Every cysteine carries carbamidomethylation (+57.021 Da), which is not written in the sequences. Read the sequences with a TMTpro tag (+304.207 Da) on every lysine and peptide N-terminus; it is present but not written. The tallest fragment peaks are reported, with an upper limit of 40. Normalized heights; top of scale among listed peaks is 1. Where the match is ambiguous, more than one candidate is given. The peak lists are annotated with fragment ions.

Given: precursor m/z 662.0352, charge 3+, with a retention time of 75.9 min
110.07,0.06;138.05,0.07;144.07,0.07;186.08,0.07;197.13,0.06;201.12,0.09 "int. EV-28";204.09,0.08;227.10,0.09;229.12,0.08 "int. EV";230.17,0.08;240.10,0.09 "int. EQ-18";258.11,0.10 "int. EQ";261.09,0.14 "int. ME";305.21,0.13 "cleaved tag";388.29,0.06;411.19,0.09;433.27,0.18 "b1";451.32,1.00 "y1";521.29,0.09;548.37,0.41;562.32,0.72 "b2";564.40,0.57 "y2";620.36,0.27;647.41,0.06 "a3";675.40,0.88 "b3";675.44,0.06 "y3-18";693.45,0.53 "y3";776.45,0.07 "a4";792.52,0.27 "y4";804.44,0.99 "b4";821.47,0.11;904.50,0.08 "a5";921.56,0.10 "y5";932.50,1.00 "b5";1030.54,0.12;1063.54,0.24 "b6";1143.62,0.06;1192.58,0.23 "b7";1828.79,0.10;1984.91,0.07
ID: QELEQMEVELK
Confidence in the match: firm, 99%
Other contenders: none in contention
Mods: only the fixed ones | Precursor error: -0.3 ppm | Share of listed intensity explained: 80% | Cleavages seen: 10 of 10 | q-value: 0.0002 | Protein match: Coiled coil domain containing 88A (Ccdc88a, A0ABK0LW68) | Organism: Rattus norvegicus | Observed mass: 1983.084 Da | Residues the ladder does not order: none

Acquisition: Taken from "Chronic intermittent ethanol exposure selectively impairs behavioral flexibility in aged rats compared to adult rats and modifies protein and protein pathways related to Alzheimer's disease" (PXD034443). Organism(s): Rattus norvegicus. Conditions of this sample: material: hippocampus; time: aged (70 weeks old at start); tmt mix: ethanol gavage and water gavage rats; fraction: 16. The digest was prepared with trypsin. The instrument used was Q Exactive HF.